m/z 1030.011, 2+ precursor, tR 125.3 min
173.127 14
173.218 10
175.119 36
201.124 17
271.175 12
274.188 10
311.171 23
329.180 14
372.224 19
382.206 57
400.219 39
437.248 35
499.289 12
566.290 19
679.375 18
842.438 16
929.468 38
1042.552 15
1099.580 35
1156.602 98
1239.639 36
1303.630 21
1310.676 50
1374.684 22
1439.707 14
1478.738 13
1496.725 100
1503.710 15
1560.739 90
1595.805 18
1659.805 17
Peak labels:
- y(1), 175.119
- y(2), 274.188
- y(3), 437.248
- y(4), 566.290
- y(5), 679.375
- y(6), 842.438
- y(7), 929.468
- y(8), 1042.552
- y(9), 1099.580
- y(10), 1156.602
- y(11), 1303.630
- y(12), 1374.684
- y(13), 1503.710
- y(14), 1560.739
- y(15), 1659.805
- b(2), 201.124
- b(4), 329.180
- b(5), 400.219
- b(6), 499.289
- y(11)-CH4SO, 1239.639
- y(12)-CH4SO, 1310.676
- y(13)-CH4SO, 1439.707
- y(15)-CH4SO, 1595.805
- b(4)-H2O, 311.171
- b(5)-H2O, 382.206
- a(2), 173.127
- a(5), 372.224
Peptide: SLAGAVGEAM(+15.99)GGLSYLEYVR
How sure: 99%
Alternative assignments: n/a
Theoretical neutral mass: 2058.0092 Da
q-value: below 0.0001
Protein match: Peptidase M16C associated domain-containing protein (CHLRE_01g020918v5, A0A2K3E651)
Organism: Chlamydomonas reinhardtii
Precursor neutral mass: 2058.007 Da
Order not shown by the fragments: S1-L2, A3-G4

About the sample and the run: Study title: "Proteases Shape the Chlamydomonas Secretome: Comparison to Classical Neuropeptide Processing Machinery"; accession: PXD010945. The sample is from Chlamydomonas reinhardtii. Soluble secretome of mating Chlamydomonas reinhardtii gametes (plus and minus mixed) was analysed to find proteases and cleaved extracellular matrix proteins such as pherophorins. Proteins were fractionated by SDS-PAGE gel slices and identified by LC-MS/MS. Runs are replicate secretome preparations without a comparison between conditions. Recorded for this sample: material: soluble secretome of mating gametes; extract: SDS-PAGE gel slice, tryptic digest. Enzyme: trypsin. Instrument = Orbitrap Fusion.